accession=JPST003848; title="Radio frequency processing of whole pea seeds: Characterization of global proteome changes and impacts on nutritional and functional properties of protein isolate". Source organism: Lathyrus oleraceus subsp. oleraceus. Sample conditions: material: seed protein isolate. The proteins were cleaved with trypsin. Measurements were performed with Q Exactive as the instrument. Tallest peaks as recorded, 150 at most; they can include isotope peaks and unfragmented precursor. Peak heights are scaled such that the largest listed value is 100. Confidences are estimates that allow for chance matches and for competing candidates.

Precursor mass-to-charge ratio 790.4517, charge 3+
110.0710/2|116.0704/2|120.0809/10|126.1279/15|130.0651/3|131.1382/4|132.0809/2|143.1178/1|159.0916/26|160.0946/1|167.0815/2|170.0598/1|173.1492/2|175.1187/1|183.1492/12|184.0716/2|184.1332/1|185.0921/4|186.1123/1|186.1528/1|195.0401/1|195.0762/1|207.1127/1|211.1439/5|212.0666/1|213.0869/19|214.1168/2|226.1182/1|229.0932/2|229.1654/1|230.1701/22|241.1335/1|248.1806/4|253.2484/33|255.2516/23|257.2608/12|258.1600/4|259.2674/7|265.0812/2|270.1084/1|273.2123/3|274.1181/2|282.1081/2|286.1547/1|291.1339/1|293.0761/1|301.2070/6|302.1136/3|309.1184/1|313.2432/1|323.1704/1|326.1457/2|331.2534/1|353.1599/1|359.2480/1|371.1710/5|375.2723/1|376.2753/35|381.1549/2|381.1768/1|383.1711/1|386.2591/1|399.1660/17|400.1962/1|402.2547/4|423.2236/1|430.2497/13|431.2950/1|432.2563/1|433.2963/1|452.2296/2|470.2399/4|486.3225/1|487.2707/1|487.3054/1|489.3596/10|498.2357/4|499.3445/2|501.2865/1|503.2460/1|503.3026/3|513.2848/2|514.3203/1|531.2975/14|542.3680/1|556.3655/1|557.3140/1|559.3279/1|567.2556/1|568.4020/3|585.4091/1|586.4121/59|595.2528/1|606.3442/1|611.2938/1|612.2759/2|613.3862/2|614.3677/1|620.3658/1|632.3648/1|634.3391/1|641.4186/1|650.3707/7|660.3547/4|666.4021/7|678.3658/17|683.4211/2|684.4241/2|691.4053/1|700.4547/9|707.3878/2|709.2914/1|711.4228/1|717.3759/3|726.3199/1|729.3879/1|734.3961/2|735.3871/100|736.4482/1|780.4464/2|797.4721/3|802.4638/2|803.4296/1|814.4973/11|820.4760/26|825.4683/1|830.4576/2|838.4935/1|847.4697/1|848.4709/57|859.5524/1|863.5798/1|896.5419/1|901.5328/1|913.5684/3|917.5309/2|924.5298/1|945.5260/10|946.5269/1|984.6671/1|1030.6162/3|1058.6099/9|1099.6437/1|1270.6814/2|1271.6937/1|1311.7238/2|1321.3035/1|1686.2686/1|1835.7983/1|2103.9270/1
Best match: (+229.16)-AETFGIPIPDWVNNPIK(+229.16)
Posterior probability: 0.99
Modifications: a TMT 6/10/11-plex tag on the N-terminus and a TMT 6/10/11-plex tag on K17
Calculated monoisotopic mass: 2368.3197 Da
Mass error: +5.7 ppm
Explained intensity: 76%
From protein: E1 ubiquitin-activating enzyme (KIW84_021777, A0A9D4YDA1)
Organism: Pisum sativum
Interpreted peaks:
y1: 376.2753
y2: 489.3596
y3: 586.4121
y4: 700.4547
y5: 814.4973
y6: 913.5684
y7: 1099.6437
y9: 1311.7238
b1: 301.2070
b2: 430.2497
b3: 531.2975
b4: 678.3658
b5: 735.3871
b6: 848.4709
b7: 945.5260
b8: 1058.6099
b10: 1270.6814
y1-NH3: 359.2480
y3-H2O: 568.4020
y5-NH3: 797.4721
y6-NH3: 896.5419
b3-H2O: 513.2848
b4-H2O: 660.3547
b5-H2O: 717.3759
b6-H2O: 830.4576
a1: 273.2123
a2: 402.2547
a3: 503.3026
a4: 650.3707
a5: 707.3878
a6: 820.4760
a7: 917.5309
a8: 1030.6162
internal-IP-CO: 183.1492
internal-PD-CO: 185.0921
internal-IP: 211.1439
internal-PD: 213.0869
internal-VN: 214.1168
internal-NN: 229.0932
internal-WV-CO: 258.1600
internal-DW-CO: 274.1181
internal-WV: 286.1547
internal-DW: 302.1136
internal-NNP: 326.1457
internal-PDW: 399.1660
internal-WVN: 400.1962
internal-PIPD: 423.2236
internal-PDWV: 498.2357
internal-PDWVN: 612.2759
internal-PDWVNN: 726.3199
imm(F): 120.0809
imm(W): 159.0916
whole tag: 230.1701
reporter ion: 126.1279
reporter ion: 131.1382
imm(W) 13C: 160.0946
b7 13C: 946.5269
b10 13C: 1271.6937